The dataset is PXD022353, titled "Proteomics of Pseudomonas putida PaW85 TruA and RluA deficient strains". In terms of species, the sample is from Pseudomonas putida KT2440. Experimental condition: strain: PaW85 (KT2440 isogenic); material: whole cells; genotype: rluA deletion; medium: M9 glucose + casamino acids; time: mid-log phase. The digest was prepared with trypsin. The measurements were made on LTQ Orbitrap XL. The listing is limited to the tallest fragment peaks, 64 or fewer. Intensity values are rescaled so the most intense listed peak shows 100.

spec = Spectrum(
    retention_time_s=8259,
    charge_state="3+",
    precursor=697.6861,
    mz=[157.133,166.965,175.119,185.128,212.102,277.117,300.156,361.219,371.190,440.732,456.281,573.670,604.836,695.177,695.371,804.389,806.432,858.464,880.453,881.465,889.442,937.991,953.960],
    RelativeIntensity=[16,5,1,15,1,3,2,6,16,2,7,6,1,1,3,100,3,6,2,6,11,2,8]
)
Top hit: ALEGIPNVSSGADTRFDSVR
Reliability: 0.90
Mods: none | Calculated monoisotopic mass: 2090.0392 Da | Error: -1.3 ppm | Intensity explained: 85% | Backbone bonds with an ion: 9 of 19 | Protein match: Outer membrane ferric siderophore receptor (PP_0267, Q88R67) | Residues: 87-106 | Taxon: Pseudomonas putida | Measured neutral mass: 2090.036 Da
Annotated peaks:
- y1, 175.119
- y3, 361.219
- y7, 880.453
- y7++, 440.732
- y15++, 804.389
- y17++, 889.442
- y18++, 953.960
- b2, 185.128
- b4, 371.190
- b7, 695.371
- b9, 881.465
- a2, 157.133
- internal-PN, 212.102
- internal-LEG, 300.156